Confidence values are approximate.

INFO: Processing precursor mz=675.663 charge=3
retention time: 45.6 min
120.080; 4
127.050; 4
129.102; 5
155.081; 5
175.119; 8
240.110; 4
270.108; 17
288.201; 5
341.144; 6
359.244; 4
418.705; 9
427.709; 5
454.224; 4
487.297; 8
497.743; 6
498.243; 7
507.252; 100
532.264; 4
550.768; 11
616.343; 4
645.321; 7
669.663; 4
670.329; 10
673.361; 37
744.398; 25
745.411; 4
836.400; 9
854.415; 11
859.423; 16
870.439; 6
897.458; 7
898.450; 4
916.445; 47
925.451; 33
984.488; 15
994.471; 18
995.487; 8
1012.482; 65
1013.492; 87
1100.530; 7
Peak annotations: y10++ (507.25), y10 (1013.49), b9 (1012.48), y9 (916.45), y6 (673.36), b8 (925.45), y7 (744.40), b9-H2O (994.47), int(PGD) (270.11), y8 (859.42), a9 (984.49), y11++ (550.77), b7 (854.42), b5 (670.33), b7-H2O++ (418.71), b7-H2O (836.40), y1 (175.12), y4 (487.30), y10-H2O (995.49), y11 (1100.53), a8 (897.46), y10-H2O++ (498.24), int(PGDA) (341.14), b9-H2O++ (497.74), y17++ (870.44), int(PG) (155.08), b7++ (427.71), y2 (288.20), y5 (616.34), parent-H2O+++ (669.66), b8-H2O++ (454.22)
Proposed peptides: {"[Acetyl]-GWLRDPSASPGDAGEQAIR": "99%"}
Matched intensity: 94% | Bonds covered: 13 of 18 | Protein match: Vinculin (VCL, P18206) | Protein positions: 282-300 | Taxon: Homo sapiens | Neutral mass: 2023.967 Da | Order taken from the database: G1-W2, L3-D5, P6-S7, Q16-A17

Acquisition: Sample: Homo sapiens. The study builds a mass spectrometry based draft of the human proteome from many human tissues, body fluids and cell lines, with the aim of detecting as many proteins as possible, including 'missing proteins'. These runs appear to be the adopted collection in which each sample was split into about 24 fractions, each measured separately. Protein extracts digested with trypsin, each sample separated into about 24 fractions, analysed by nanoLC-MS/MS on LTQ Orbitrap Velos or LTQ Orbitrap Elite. Digest: trypsin. MS/MS fragmentation: HCD.